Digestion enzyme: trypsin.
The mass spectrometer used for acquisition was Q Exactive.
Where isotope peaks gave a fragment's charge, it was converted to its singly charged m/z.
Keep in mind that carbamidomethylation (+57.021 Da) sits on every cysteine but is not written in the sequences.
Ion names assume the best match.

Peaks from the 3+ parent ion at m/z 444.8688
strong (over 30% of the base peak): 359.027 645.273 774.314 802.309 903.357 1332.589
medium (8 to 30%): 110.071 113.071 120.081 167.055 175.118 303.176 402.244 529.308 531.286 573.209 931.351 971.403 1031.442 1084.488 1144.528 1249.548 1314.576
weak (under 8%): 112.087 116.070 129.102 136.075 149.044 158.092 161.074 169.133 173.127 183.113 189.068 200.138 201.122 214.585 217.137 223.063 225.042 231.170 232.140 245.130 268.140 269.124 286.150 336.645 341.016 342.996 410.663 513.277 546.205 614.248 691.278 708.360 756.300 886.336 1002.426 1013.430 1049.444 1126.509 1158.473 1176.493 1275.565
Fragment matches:
y1	175.12
y2	303.18
y3	402.24
y4	531.29
y8	1031.44
y9	1144.53
y10	1275.57
b2	189.07
b7	802.31
b8	931.35
b10	1158.47
y1-NH3	158.09
y2-NH3	286.15
y4-H2O	513.28
y8-H2O	1013.43
y9-H2O	1126.51
a2	161.07
a7	774.31
a8	903.36
prec	1332.59
immonium R-NH3	112.09
immonium Y	136.08
What it could be:
- GMLAYVEEVQR with a calcium ion in place of two protons (+37.947 Da) (unlocalised) - 90%